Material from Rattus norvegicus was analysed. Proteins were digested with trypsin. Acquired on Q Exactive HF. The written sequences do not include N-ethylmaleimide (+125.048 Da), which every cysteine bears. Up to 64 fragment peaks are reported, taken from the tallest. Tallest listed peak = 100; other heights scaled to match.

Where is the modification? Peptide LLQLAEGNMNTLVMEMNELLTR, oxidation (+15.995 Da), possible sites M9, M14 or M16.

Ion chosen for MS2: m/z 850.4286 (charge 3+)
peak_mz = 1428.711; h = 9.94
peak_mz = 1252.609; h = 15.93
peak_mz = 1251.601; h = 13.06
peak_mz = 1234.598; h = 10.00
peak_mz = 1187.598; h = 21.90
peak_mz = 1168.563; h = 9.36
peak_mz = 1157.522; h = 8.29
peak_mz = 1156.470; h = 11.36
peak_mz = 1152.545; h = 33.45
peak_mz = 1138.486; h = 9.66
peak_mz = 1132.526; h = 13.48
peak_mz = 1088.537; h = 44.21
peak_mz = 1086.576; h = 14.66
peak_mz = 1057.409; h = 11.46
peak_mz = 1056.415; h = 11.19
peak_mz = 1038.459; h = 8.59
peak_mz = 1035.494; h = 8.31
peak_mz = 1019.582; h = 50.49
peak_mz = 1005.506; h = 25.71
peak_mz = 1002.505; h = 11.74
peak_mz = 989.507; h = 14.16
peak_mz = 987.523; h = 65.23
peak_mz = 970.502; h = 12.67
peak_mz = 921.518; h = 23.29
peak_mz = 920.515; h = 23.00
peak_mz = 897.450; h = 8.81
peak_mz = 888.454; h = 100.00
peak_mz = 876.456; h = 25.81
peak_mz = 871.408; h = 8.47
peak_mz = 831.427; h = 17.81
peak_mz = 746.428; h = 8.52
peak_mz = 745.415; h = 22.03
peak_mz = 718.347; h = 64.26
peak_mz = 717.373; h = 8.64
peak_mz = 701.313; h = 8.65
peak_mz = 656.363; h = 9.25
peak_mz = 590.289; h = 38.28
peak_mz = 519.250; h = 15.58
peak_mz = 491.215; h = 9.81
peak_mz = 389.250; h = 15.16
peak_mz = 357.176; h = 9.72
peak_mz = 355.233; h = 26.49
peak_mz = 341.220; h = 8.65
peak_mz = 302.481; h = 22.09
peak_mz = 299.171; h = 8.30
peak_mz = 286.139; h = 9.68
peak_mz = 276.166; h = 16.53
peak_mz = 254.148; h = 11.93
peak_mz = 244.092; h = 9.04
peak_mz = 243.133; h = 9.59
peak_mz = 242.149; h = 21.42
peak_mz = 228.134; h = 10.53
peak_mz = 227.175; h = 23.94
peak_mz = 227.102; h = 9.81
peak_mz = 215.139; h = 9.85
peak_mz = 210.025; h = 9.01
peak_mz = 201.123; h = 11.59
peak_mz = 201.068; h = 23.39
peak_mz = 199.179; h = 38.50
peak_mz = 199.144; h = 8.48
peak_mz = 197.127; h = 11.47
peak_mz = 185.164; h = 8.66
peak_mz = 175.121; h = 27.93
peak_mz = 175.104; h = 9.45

The site is M14, and the peptide is written LLQLAEGNMNTLVM(+15.99)EMNELLTR. The assignment to M14 agrees with y(7) at 876.456 and y(8) at 1005.506, while the assignment to M16 does not. Localization to M14 is in line with b(9) at 970.502, y(9) at 1152.545 and y(10) at 1251.601; localization to M9 is not.

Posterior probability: 0.99
Annotated peaks: 175.121 (y(1)); 199.179 (a(2)); 227.175 (b(2)); 276.166 (y(2)); 355.233 (b(3)); 357.176 (int(NEL)); 389.250 (y(3)); 745.415 (y(6)); 876.456 (y(7)); 970.502 (b(9)); 1005.506 (y(8)); 1088.537 (y(9)-CH4SO); 1152.545 (y(9)); 1168.563 (b(11)-NH3); 1187.598 (y(10)-CH4SO); 1234.598 (y(10)-NH3); 1251.601 (y(10)); 1252.609 (y(10) M+1)